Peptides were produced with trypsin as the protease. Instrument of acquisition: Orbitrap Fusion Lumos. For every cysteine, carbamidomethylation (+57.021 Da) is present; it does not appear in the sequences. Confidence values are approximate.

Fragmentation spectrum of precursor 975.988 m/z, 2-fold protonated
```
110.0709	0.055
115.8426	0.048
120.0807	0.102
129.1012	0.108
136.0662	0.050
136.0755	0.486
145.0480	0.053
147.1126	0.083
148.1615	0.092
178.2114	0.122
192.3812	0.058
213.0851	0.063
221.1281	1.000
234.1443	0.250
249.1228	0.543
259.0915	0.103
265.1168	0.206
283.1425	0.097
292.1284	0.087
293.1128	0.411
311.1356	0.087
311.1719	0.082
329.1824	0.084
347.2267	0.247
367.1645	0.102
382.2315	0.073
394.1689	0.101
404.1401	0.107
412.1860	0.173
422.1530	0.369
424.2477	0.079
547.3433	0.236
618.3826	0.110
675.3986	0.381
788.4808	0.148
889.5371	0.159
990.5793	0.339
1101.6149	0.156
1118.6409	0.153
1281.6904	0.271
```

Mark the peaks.
147.1126 y1
234.1443 y2
347.2267 y3
547.3433 y5
618.3826 y6
675.3986 y7
788.4808 y8
889.5371 y9
990.5793 y10
1118.6409 y11
1281.6904 y12
249.1228 b2
412.1860 b3
129.1012 y1-H2O
1101.6149 y11-NH3
221.1281 a2
259.0915 internal-EE
265.1168 internal-YE-CO
283.1425 internal-FY-CO
292.1284 internal-YQ
293.1128 internal-YE
311.1356 internal-FY
329.1824 internal-LGAS
422.1530 internal-YEE
120.0807 imm(F)
136.0755 imm(Y)

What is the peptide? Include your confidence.
* TFYEEYQTTLGASILSK (0.99)

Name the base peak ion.
m/z 221.1281 is labelled a2, which refers to the first 2 residues (TF), charge 1+, minus CO.

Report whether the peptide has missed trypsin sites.
Zero.

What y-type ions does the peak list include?
y1, y2, y3, y5, y6, y7, y8, y9, y10, y11 and y12.